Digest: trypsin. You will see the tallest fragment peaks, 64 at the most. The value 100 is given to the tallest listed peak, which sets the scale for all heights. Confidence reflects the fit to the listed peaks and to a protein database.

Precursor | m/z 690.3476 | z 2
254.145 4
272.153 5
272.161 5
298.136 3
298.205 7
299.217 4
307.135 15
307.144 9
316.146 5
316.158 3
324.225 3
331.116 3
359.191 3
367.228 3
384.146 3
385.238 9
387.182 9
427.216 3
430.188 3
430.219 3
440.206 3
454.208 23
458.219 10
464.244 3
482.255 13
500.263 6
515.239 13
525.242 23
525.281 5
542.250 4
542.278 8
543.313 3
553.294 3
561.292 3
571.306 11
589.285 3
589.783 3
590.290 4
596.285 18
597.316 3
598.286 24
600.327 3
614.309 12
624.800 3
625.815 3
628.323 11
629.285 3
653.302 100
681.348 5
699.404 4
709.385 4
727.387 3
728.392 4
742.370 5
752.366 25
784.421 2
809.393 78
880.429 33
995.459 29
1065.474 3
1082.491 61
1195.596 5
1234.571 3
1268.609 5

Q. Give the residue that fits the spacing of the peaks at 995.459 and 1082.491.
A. The residue mass of serine (S) is 87.032, which matches the gap of 87.032.

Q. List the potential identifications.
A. LAISDAGVGAAFC(+57.02)K (very high, 99%)

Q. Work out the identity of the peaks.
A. 307.144 [y(2)], 454.208 [y(3)], 525.242 [y(4)], 596.285 [y(5)], 653.302 [y(6)], 752.366 [y(7)], 809.393 [y(8)], 880.429 [y(9)], 995.459 [y(10)], 1082.491 [y(11)], 1195.596 [y(12)], 598.286 [y(12)^2], 298.205 [b(3)], 385.238 [b(4)], 500.263 [b(5)], 571.306 [b(6)], 628.323 [b(7)], 727.387 [b(8)], 784.421 [b(9)], 1065.474 [y(11)-NH3], 589.285 [y(12)-H2O^2], 589.783 [y(12)-NH3^2], 624.800 [y(13)-H2O^2], 367.228 [b(4)-H2O], 482.255 [b(5)-H2O], 553.294 [b(6)-H2O], 709.385 [b(8)-H2O], 543.313 [a(6)], 600.327 [a(7)], 681.348 [precursor-H2O^2], 298.136 [internal ISD-H2O], 316.146 [internal ISD], 387.182 [internal AISD], 590.290 [y(12)-NH3^2 iso1]

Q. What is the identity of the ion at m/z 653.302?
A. For m/z 653.302, the assignment is y(6): the last 6 residues (GAAFCK), charge 1+.

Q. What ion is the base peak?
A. Ion y(6) is the peak at m/z 653.302: the last 6 residues (GAAFCK), charge 1+.

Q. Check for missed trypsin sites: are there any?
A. No missed sites.

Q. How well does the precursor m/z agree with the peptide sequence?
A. Expected m/z 690.3530; deviation -7.9 ppm.